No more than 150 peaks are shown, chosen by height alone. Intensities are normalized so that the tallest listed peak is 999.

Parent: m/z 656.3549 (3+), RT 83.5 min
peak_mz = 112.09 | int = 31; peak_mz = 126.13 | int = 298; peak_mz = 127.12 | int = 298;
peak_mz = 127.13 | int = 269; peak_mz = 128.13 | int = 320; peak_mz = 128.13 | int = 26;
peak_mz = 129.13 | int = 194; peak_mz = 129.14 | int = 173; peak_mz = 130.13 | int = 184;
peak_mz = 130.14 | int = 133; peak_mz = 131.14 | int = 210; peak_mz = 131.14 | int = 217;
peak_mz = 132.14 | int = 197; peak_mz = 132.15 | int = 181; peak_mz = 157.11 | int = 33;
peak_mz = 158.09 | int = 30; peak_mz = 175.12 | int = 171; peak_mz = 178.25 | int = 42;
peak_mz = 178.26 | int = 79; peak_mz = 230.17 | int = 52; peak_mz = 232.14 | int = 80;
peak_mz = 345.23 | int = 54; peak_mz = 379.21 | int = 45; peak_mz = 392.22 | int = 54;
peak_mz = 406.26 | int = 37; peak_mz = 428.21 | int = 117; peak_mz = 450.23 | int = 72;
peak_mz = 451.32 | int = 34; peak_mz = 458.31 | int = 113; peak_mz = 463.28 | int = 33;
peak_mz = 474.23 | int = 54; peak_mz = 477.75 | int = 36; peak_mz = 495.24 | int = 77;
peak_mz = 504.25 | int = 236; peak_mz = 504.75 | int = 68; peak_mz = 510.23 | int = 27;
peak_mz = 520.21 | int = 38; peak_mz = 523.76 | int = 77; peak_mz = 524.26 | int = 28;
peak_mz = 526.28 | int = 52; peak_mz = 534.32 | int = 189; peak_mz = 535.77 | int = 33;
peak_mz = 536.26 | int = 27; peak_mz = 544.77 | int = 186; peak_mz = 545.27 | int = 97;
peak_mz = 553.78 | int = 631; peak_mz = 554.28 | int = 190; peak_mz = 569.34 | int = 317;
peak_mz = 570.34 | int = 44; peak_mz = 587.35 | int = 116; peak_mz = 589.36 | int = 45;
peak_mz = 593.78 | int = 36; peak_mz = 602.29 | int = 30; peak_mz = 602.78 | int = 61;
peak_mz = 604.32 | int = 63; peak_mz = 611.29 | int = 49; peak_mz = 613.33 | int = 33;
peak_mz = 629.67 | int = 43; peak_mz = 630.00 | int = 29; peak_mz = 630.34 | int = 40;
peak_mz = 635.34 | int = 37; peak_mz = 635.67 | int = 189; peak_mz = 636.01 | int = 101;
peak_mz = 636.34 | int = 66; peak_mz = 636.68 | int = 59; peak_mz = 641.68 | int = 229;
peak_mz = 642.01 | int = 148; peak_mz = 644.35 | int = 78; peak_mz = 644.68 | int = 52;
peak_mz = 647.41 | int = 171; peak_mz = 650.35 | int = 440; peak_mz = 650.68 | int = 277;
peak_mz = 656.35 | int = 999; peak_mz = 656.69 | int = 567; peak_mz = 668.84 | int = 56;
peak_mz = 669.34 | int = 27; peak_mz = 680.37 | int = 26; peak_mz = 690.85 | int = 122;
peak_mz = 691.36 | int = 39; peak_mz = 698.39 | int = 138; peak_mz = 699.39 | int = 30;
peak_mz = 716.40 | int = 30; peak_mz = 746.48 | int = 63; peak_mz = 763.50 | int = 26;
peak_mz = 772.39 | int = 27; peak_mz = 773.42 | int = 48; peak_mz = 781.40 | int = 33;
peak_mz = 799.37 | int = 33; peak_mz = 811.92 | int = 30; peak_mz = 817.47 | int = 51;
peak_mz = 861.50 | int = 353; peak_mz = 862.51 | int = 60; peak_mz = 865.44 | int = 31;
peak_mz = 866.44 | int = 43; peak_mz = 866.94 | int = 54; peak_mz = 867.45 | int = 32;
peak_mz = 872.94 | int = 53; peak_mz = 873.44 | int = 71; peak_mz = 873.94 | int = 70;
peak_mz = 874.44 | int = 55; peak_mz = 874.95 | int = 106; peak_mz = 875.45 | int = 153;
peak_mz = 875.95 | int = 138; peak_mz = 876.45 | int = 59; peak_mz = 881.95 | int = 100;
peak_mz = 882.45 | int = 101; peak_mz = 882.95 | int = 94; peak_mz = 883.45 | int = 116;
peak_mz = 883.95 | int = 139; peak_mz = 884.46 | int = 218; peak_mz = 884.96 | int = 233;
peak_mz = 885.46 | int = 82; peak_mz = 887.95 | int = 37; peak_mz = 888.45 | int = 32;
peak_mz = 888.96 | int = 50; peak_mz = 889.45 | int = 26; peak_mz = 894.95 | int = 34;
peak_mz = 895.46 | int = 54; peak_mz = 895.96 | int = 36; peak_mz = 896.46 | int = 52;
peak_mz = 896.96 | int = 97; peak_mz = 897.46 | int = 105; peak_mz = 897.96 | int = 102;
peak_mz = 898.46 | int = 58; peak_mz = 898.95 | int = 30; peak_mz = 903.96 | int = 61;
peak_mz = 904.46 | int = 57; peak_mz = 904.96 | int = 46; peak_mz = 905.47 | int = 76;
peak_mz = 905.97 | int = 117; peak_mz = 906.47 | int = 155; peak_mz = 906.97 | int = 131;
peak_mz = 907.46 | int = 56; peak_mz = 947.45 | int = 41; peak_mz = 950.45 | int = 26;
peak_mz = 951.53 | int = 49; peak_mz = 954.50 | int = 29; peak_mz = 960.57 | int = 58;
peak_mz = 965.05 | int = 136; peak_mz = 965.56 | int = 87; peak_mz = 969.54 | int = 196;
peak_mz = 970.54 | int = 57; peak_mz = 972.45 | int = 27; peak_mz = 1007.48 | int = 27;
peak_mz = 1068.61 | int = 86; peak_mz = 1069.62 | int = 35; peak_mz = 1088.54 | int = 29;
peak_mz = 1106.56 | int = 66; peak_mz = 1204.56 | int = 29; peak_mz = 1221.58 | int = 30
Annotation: no assignments
Top candidate: unknown

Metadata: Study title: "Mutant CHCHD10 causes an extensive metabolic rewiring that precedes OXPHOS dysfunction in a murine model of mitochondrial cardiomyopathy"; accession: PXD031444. Organism of origin: Mus musculus. Sample conditions: material: heart. Proteins were digested with trypsin. Run on Orbitrap Fusion Lumos, fragmented with HCD.